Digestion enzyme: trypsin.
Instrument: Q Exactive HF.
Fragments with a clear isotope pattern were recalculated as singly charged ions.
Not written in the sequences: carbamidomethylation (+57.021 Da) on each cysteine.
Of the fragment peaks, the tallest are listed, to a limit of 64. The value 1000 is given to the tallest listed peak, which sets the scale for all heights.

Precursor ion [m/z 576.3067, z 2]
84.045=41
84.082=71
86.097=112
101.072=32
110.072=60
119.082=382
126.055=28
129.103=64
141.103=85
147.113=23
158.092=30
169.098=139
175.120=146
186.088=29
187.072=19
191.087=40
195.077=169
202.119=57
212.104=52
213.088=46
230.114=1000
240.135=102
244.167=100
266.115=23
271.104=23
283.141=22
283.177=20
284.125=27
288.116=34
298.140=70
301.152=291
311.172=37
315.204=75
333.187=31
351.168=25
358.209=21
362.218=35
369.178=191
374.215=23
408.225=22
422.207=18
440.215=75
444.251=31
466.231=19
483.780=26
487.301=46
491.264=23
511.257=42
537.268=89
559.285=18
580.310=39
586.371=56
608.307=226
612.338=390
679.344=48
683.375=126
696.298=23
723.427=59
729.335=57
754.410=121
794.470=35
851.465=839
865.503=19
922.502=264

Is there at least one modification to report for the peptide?
Nope.

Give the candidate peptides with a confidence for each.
{"TQAPAAPAEAPK": "99%"}

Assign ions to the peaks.
84.045: imm(E-H2O), 84.082: imm(K-NH3), 101.072: imm(Q), 129.103: y1-H2O, 141.103: int. AP-CO, 147.113: y1, 169.098: int. AP, 202.119: a2, 212.104: b2-H2O, 213.088: b2-NH3, 230.114: b2, 240.135: int. APA, 244.167: y2, 283.141: b3-H2O, 284.125: b3-NH3, 298.140: int. PAE, 301.152: b3, 311.172: int. APAA, 315.204: y3, 333.187: y7-H2O++, 369.178: int. APAE, 408.225: int. PAAPA, 444.251: y4, 466.231: int. PAEAP, 537.268: int. PAAPAE, 612.338: y6, 683.375: y7, 754.410: y8, 851.465: y9, 922.502: y10

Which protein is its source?
Translation initiation factor IF-2 (infB, A0ABY3YYQ4), residues 110 to 121.

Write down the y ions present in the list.
y1, y2, y3, y4, y6, y7, y8, y9 and y10.